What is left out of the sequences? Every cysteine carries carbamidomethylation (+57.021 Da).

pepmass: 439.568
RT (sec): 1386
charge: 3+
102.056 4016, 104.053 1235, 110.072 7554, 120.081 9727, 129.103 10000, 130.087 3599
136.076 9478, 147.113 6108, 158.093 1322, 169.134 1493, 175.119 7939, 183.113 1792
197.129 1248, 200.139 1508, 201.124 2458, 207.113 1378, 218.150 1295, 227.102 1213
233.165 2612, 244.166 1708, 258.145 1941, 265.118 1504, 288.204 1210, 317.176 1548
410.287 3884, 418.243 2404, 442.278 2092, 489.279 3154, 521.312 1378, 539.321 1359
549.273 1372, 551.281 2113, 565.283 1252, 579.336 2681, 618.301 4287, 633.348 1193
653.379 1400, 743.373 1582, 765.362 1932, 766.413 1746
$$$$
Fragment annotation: 147.113: y1 | 633.348: y5 | 317.176: y5^2 | 129.103: y1-H2O | 130.087: y1-NH3 | 766.413: b7-NH3 | 102.056: imm(E) | 104.053: imm(M)
Peptide call: KPDTIEVQQMK (confidence 60%) or another sequence or form (confidence 40%)
Neutral mass: 1315.682 Da

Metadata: Species: Ovis aries. In a sheep model of lymphatic injury, one of two parallel hind-limb lymphatic collecting vessels was ligated while the contralateral limb served as internal control. Lymphatic muscle cells were grown out from remodeled and control vessels, pooled by leg of origin across three sheep, and compared by label-free bottom-up proteomics to assess mitochondrial dysfunction and oxidative stress. Conditions of this sample: material: primary lymphatic muscle cells (cultured); medium: DMEM high glucose with 10% fetal bovine serum; pooling: cells pooled from three sheep by leg of origin. Enzymatic digestion was performed using trypsin. The instrument used was Q Exactive.